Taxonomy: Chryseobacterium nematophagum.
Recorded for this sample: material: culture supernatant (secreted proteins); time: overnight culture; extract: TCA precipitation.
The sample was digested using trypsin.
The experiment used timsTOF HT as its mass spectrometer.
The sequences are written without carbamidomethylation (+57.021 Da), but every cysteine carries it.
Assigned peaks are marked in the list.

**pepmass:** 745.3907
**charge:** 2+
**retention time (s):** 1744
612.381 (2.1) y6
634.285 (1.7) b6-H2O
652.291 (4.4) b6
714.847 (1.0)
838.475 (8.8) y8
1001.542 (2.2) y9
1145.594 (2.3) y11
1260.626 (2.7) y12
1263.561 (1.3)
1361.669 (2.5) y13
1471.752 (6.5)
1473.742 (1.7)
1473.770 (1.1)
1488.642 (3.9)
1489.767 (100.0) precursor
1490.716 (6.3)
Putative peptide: KTDGSYPEGVLAPR
Confidence in the match: 90%
Alternative assignments: none found
Modified residues: none
Elemental formula: C65H104N18O22
Precursor error: +6.4 ppm
Bond coverage: 6 of 13
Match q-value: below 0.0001
From protein: Fibrobacter succinogenes major paralogous domain-containing protein (D1632_06130, A0A3M7LB12)
Location: 37-50
Species: Chryseobacterium nematophagum
Precursor neutral mass: 1488.767 Da